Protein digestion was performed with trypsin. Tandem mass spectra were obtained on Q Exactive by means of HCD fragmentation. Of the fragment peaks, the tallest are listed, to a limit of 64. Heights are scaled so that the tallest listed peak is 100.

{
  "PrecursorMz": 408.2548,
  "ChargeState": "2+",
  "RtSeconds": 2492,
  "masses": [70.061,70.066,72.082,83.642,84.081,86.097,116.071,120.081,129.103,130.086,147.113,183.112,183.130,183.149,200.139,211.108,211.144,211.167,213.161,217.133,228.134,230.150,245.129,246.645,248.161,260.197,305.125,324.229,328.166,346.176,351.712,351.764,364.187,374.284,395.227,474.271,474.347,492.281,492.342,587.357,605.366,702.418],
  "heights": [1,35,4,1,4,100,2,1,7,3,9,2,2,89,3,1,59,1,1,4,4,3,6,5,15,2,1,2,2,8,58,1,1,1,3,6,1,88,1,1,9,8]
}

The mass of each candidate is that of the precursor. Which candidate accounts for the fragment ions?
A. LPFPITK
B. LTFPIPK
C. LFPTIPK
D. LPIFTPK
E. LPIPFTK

E

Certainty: 99%
Peak annotations: {"Imm-P": 70.066, "Imm-K-NH3": 84.081, "Imm-L/I": 86.097, "Imm-F": 120.081, "y1-H2O+": 129.103, "y1-NH3+": 130.086, "y1+": 147.113, "a2+": 183.149, "b2+": 211.144, "internal-PF-CO": 217.133, "y2-H2O+": 230.150, "internal-PF": 245.129, "y4++": 246.645, "y2+": 248.161, "b3+": 324.229, "internal-PFT-H2O": 328.166, "internal-PFT": 346.176, "y6++": 351.712, "y3+": 395.227, "y4-H2O+": 474.271, "y4+": 492.281, "y5-H2O+": 587.357, "y5+": 605.366, "y6+": 702.418}